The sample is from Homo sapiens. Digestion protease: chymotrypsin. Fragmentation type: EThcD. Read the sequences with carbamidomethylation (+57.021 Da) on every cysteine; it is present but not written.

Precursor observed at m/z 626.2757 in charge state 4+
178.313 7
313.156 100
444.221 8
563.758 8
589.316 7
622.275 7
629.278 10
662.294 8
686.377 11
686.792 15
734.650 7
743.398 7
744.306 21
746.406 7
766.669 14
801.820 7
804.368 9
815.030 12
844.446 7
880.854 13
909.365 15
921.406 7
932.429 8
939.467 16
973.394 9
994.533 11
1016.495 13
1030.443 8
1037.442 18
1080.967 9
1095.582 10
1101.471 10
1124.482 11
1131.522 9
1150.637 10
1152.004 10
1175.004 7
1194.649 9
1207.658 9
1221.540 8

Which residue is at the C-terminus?
W (tryptophan).

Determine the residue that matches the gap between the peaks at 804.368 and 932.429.
Taking the difference yields 128.061, in agreement with glutamine (Q), residue mass 128.059.

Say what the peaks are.
c4 (444.22); c11++ (563.76); c12++ (629.28); c6 (662.29); z5 (686.38); c13++ (686.79); c21+++ (734.65); z6 (743.40); c14++ (744.31); b22+++ (766.67); c15++ (801.82); c8 (804.37); z7 (844.45); c17++ (880.85); c18++ (909.37); z17++ (921.41); c9 (932.43); c19++ (973.39); z9 (1016.50); z19++ (1030.44); c20++ (1037.44); z20++ (1080.97); c21++ (1101.47); z21++ (1124.48); z10 (1131.52); z22++ (1175.00)

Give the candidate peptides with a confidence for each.
HTSTAM(+15.99)AAQHGMDDDGTGQKQIW (almost certain, 99%)

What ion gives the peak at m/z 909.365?
The peak at m/z 909.365 is c18++: the first 18 residues (HTSTAMAAQHGMDDDGTG), charge 2+.

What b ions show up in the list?
b22.

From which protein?
Gelsolin (GSN, P06396), residues 428 to 450.

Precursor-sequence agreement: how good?
The error is +1.5 ppm relative to the theoretical m/z of 626.2748.